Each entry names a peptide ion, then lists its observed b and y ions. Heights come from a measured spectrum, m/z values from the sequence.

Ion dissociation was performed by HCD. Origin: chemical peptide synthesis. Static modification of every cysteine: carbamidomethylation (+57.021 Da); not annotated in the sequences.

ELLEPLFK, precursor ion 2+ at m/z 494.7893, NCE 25
147.113 4 y1
243.134 36 b2
294.181 9 y2
356.218 1 b3
373.726 11 y6++
407.265 2 y3
430.268 2 y7++
504.318 100 y4
633.361 31 y5
746.445 40 y6
859.529 1 y7

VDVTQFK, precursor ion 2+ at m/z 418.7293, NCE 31
147.113 8 y1
215.103 46 b2
294.181 38 y2
314.171 1 b3
422.240 11 y3
523.287 53 y4
622.356 65 y5
737.383 100 y6

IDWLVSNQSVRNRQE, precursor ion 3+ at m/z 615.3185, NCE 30
148.060 3 y1
229.118 10 b2
415.198 18 b3
508.765 2 y8++
528.282 4 b4
565.787 11 y9++
609.303 63 y10++
649.846 1 b11++
658.837 100 y11++
706.868 2 b12++
714.382 1 b6
715.379 58 y12++
808.419 55 y13++
865.932 41 y14++

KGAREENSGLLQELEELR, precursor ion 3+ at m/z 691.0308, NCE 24
175.119 10 y1
288.203 18 y2
330.190 2 y5++
336.177 2 b6++
417.246 13 y3
436.715 5 b8++
458.740 14 y7++
465.225 21 b9++
515.282 15 y8++
521.767 94 b10++
546.288 30 y4
571.824 2 y9++
578.309 100 b11++
600.335 3 y10++
642.339 64 b12++
659.372 37 y5
706.860 49 b13++
763.402 18 b14++
785.390 3 b7
788.415 58 y6
827.923 10 b15++
872.422 2 b8
892.445 13 b16++
916.473 75 y7
929.444 9 b9
948.987 4 b17++
971.995 20 y17++
1029.557 28 y8
1042.528 20 b10
1155.612 12 b11

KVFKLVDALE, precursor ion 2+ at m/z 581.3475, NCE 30
148.060 99 y1
228.171 15 b2
261.145 67 y2
375.239 22 b3
415.760 14 b7++
451.279 42 b8++
503.334 18 b4
507.821 33 b9++
546.277 3 y5
616.418 20 b5
715.487 24 b6
830.513 25 b7
901.551 100 b8
934.524 43 y8
1014.635 51 b9
1033.593 22 y9

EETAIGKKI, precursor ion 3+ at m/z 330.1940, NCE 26
132.102 7 y1
223.160 23 y4++
259.092 3 b2
260.197 34 y2
279.702 41 y5++
315.221 50 y6++
365.745 57 y7++
388.292 7 y3
429.240 9 b8++
430.266 6 y8++
445.313 100 y4
558.397 50 y5
629.434 13 y6

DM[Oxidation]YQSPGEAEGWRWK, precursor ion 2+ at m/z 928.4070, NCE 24
263.070 33 b2
641.224 33 b5
732.394 17 y5
797.376 33 y13++
870.894 67 y14++
1215.591 100 y10
1302.623 50 y11

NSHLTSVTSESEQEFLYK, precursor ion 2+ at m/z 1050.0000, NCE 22
147.113 6 y1
310.176 24 y2
339.141 43 b3
423.260 13 y3
452.225 57 b4
553.273 39 b5
570.329 20 y4
640.305 13 b6
699.371 9 y5
739.373 35 b7
827.430 11 y6
838.874 7 b15++
840.421 20 b8
895.416 9 b16++
949.463 100 y16++
976.947 13 b17++
992.979 11 y17++
1043.504 24 y8
1056.496 17 b10
1172.547 11 y9
1259.579 31 y10
1360.627 74 y11
1400.629 7 b13
1459.695 15 y12
1529.671 11 b14
1546.727 35 y13
1647.775 50 y14
1676.740 13 b15
1760.859 22 y15
1789.824 15 b16

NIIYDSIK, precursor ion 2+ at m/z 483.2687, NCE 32
147.113 16 y1
228.134 39 b2
260.197 10 y2
341.218 5 b3
347.229 29 y3
369.705 2 y6++
462.256 25 y4
625.319 65 y5
738.403 100 y6
851.487 2 y7